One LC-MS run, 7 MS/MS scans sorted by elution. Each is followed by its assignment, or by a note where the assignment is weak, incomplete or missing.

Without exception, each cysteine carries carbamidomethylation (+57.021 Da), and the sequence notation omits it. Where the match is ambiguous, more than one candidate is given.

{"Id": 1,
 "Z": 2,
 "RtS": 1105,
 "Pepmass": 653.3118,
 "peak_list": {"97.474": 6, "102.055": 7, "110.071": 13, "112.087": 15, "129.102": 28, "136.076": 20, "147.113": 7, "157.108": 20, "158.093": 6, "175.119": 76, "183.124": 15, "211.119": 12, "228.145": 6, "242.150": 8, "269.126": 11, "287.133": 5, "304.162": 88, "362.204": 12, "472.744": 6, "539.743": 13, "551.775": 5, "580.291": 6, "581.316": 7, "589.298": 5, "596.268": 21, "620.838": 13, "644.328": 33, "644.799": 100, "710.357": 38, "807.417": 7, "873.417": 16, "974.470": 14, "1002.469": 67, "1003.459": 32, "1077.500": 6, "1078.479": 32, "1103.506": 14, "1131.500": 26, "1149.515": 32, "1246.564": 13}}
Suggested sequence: RNGHRHDEER
Match confidence: tentative, 50%
Next best: another sequence or form, tentative, 50%
Peak annotations:
mz,ion
644.799,precursor-NH3(2+)
304.162,y2
175.119,y1
1002.469,b8
1149.515,y9
1131.500,b9
157.108,y1-H2O
873.417,b7
112.087,imm R-NH3
974.470,a8
1103.506,a9
110.071,imm H
102.055,imm E
158.093,y1-NH3
287.133,y2-NH3

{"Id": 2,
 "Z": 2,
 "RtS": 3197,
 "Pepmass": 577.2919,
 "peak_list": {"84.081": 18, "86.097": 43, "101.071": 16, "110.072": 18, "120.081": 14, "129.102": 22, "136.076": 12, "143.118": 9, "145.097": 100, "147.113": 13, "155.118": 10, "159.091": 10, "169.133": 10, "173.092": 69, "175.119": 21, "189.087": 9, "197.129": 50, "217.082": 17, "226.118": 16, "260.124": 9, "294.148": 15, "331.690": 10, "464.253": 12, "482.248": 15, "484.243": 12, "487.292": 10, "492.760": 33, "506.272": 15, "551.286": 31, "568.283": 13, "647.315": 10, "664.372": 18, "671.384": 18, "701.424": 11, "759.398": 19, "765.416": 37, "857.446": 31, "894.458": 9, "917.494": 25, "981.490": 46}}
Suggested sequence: none found

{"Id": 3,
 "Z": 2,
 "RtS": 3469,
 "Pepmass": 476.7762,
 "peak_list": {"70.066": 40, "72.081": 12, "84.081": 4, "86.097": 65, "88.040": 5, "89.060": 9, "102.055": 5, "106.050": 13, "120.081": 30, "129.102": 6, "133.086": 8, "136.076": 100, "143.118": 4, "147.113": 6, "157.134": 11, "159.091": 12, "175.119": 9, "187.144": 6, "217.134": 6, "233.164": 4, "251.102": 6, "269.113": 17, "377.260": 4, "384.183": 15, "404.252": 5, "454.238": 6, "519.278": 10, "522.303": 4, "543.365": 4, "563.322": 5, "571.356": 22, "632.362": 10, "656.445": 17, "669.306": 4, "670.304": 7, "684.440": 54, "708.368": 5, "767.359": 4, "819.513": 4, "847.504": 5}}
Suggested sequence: RLSTLLYS
Match confidence: tentative, 40%
Next best: another sequence or form, tentative, 60%
Peak annotations:
mz,ion
136.076,imm Y
86.097,imm L/I
684.440,b6
571.356,b5
656.445,a6
269.113,y2
106.050,y1
251.102,y2-H2O
88.040,y1-H2O
847.504,b7
543.365,a5
819.513,a7

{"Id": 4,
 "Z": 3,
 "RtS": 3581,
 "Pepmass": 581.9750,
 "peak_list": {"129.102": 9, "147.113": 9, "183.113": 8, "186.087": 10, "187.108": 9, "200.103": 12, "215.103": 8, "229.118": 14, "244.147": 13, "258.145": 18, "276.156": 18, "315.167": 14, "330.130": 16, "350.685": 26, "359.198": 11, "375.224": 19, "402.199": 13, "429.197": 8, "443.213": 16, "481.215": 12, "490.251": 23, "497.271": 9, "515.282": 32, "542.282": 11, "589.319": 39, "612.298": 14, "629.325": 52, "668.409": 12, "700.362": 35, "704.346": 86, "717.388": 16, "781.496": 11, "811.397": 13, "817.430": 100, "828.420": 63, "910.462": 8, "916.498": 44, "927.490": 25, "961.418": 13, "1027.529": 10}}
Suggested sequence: no confident match

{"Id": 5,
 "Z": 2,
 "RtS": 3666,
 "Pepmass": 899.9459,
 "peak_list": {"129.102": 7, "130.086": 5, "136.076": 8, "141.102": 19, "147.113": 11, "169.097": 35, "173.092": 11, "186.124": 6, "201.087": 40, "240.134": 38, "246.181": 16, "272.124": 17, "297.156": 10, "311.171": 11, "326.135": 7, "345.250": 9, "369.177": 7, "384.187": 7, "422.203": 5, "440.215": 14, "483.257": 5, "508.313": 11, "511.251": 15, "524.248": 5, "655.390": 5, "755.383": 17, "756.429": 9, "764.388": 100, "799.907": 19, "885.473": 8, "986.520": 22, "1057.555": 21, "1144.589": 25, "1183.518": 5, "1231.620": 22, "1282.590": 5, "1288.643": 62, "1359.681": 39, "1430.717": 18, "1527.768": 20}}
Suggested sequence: unidentified

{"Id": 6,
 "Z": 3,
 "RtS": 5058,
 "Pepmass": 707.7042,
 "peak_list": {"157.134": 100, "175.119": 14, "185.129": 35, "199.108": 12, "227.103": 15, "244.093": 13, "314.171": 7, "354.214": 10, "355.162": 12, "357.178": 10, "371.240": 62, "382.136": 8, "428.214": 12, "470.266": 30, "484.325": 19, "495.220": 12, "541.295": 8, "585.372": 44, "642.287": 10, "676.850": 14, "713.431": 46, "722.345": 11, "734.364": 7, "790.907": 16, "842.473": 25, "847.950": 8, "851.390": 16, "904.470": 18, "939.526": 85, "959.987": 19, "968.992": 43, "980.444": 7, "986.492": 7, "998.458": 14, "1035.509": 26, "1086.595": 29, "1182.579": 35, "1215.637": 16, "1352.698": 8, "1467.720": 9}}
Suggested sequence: unidentified

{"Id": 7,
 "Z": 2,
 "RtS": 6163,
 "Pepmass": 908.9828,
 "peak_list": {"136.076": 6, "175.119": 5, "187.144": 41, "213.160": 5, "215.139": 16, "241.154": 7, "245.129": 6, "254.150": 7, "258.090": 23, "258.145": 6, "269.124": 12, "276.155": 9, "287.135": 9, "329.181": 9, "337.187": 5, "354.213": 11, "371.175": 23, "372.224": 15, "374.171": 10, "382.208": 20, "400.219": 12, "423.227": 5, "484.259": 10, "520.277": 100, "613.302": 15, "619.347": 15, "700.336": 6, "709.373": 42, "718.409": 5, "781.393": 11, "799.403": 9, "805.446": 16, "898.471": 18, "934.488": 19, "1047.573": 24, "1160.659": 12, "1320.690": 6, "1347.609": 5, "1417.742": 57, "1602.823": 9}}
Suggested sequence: not identified

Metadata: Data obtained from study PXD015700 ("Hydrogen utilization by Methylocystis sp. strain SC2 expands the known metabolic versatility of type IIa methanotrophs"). The sample originates from Methylocystis hydrogenophila. The sample: strain: SC2; material: cells. The digesting enzyme was trypsin. What were the spectra measured on? Q Exactive.